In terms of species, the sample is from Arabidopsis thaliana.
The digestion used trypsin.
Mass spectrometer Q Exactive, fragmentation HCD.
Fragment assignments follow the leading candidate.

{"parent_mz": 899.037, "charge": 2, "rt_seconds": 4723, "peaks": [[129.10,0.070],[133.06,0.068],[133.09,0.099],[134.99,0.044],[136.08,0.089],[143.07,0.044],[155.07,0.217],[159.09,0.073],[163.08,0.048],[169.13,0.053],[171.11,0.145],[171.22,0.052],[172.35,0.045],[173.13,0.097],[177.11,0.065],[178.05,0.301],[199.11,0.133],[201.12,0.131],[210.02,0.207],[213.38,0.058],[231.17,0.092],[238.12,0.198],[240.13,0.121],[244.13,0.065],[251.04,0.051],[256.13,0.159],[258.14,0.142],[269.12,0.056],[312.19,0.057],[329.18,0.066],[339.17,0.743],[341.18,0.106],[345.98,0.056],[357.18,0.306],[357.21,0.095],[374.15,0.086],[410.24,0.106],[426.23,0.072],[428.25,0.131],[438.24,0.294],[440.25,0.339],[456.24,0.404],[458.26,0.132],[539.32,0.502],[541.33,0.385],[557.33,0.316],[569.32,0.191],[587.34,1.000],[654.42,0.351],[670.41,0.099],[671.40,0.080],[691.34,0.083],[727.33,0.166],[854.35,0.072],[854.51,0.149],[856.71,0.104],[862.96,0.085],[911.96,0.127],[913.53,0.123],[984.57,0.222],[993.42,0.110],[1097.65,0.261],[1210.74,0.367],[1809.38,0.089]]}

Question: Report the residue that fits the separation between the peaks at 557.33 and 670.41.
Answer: Difference 113.08, in line with leucine or isoleucine (L/I) (residue mass 113.08).

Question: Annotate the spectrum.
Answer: 231.17 y2; 587.34 y6; 258.14 b3; 357.21 b4; 458.26 b5; 557.33 b6; 670.41 b7; 913.53 b9; 984.57 b10; 1097.65 b11; 1210.74 b12; 569.32 y6-H2O; 240.13 b3-H2O; 440.25 b5-H2O; 539.32 b6-H2O; 238.12 internal-PTG-H2O; 256.13 internal-PTG; 312.19 internal-IPT; 357.18 internal-PTGT; 428.25 internal-IKDA; 456.24 internal-PTGTV

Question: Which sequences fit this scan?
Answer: SGIVTVIKDALIPTGTVI (secure, 99%)